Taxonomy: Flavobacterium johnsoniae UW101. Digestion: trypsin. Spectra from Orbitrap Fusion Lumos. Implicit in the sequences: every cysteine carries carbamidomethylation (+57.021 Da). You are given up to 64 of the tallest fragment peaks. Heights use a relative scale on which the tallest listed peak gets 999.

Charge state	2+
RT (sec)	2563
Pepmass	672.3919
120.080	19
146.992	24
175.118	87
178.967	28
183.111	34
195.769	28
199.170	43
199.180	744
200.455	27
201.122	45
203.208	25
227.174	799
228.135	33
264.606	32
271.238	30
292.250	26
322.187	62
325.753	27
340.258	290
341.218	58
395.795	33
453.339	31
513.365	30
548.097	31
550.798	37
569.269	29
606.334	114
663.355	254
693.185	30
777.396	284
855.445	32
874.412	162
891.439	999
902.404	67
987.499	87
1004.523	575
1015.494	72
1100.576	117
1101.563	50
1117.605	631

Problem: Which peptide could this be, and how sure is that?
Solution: IILINNGGGGIFR
Conf.: confident, 99%
Other candidates: none

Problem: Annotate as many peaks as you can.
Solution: {"y9+": 891.439, "b2+": 227.174, "a2+": 199.180, "y11+": 1117.605, "y10+": 1004.523, "b3+": 340.258, "y8+": 777.396, "y7+": 663.355, "y9-NH3+": 874.412, "y11-NH3+": 1100.576, "y6+": 606.334, "y1+": 175.118, "y10-NH3+": 987.499, "y2+": 322.187, "int(LIN)": 341.218, "y11-NH3++": 550.798, "int(IN)": 228.135, "b4+": 453.339, "imm. F": 120.080}

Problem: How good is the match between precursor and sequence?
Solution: That is an error of -2.1 ppm, since the calculated m/z is 672.3933.